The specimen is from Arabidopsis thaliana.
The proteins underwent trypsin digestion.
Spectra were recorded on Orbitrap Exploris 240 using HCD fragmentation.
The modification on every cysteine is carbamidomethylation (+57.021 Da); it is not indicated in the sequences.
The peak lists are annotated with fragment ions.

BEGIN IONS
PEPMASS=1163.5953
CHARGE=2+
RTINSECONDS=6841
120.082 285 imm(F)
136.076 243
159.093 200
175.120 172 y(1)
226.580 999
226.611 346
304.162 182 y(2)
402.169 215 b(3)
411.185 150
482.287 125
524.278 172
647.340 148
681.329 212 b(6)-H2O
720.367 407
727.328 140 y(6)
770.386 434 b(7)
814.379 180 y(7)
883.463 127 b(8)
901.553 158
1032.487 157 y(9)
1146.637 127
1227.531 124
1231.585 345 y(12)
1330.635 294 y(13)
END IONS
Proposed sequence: [Acetyl]-MDLPSLALIVGAAAFSPNPDER 0.90
PTMs: acetylation on the N-terminus; Bonds covered: 10 of 21; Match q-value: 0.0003; Residues the ladder does not order: M1-L3, P4-A7, G11-A13, A14-F15, P17-D20